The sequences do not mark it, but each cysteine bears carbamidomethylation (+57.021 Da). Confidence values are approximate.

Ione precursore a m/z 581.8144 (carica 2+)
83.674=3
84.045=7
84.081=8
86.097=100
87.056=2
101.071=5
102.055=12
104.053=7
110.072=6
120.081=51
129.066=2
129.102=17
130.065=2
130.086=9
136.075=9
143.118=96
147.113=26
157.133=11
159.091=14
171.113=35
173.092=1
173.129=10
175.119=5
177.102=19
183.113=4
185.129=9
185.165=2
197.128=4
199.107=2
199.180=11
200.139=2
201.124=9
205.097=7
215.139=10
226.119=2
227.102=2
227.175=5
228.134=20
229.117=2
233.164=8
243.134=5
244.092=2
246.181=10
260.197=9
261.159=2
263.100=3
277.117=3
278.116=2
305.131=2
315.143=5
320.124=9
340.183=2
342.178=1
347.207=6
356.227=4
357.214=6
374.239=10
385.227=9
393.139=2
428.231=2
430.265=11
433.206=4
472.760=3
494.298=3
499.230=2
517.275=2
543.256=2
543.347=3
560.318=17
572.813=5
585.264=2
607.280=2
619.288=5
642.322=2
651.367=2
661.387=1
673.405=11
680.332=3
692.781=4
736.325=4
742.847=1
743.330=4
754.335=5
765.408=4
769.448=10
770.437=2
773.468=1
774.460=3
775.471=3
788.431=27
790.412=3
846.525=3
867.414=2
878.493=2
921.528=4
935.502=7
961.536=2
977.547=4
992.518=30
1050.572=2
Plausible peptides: {"GLGFDLWQVK": "very high"}
Calculated monoisotopic mass: 1161.6182 Da; Error: -3.4 ppm; Taxon: Psylliodes chrysocephalus; Order not fixed by the main ion series: G1-L2
Annotated peaks: 84.045 is imm. Q-NH3 | 84.081 is imm. K-NH3 | 86.097 is imm. L/I | 101.071 is imm. Q | 120.081 is imm. F | 129.102 is y1-H2O | 130.086 is y1-NH3 | 143.118 is a2 | 147.113 is y1 | 159.091 is imm. W | 171.113 is b2 | 177.102 is int GF-CO | 200.139 is a3 | 201.124 is int DL-CO | 205.097 is int GF | 228.134 is b3 | 229.117 is int DL | 246.181 is y2 | 263.100 is int FD | 315.143 is int WQ | 320.124 is int GFD | 356.227 is y3-H2O | 357.214 is y3-NH3 | 374.239 is y3 | 428.231 is int LWQ | 433.206 is int LGFD | 543.256 is int DLWQ | 560.318 is y4 | 572.813 is precursor-H2O++ | 673.405 is y5 | 788.431 is y6 | 935.502 is y7 | 992.518 is y8

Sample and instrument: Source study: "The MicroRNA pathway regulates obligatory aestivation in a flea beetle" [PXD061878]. Derived from Psylliodes chrysocephalus. Sample details: material: whole body, adult females (pool of 4). The enzyme used for digestion was trypsin. Data were collected with HCD fragmentation on Q Exactive.